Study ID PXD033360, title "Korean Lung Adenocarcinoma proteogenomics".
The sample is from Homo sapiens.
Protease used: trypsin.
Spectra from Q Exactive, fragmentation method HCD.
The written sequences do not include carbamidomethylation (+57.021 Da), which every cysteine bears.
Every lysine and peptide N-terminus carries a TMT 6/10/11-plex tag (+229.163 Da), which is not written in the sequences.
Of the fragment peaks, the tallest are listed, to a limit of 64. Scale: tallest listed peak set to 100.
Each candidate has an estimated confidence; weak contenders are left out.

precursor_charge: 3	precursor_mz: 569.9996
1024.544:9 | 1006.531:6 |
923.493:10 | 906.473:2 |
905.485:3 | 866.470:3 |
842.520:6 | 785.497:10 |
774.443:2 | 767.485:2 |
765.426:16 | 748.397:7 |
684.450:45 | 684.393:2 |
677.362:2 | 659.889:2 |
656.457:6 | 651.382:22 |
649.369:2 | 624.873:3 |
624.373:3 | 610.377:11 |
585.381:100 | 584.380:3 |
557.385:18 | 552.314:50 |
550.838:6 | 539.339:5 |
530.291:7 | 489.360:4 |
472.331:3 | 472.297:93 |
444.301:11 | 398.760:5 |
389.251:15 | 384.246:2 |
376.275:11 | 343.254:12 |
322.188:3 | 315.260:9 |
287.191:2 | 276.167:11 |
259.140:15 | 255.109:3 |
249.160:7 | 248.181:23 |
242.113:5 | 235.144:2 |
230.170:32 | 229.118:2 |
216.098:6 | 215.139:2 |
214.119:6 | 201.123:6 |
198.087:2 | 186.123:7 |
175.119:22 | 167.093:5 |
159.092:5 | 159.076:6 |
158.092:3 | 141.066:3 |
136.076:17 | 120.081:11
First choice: LELVTGTNVYITR
Estimated probability: 0.99
Mods: only the fixed ones
Calculated mass: 1706.9770 Da
Intensity explained: 80%
Neutral mass: 1706.977 Da
Residues whose order the peaks leave open: none
Marked peaks: imm(Y) 136.076 | TG-H2O internal 141.066 | y1-NH3 158.092 | TG internal 159.076 | y1 175.119 | y3-H2O(2+) 186.123 | TN-H2O internal 198.087 | VT internal 201.123 | NV internal 214.119 | IT internal 215.139 | TN internal 216.098 | tag ion 230.170 | y2-NH3 259.140 | y2 276.167 | a1 315.260 | b1 343.254 | y3 389.251 | a2 444.301 | b2 472.297 | y4 552.314 | a3 557.385 | b3 585.381 | y5 651.382 | a4 656.457 | b4 684.450 | y6-NH3 748.397 | y6 765.426 | b5-H2O 767.485 | b5 785.497 | b6 842.520 | y7 866.470 | y8-H2O 905.485 | y8-NH3 906.473 | y8 923.493 | y9-H2O 1006.531 | y9 1024.544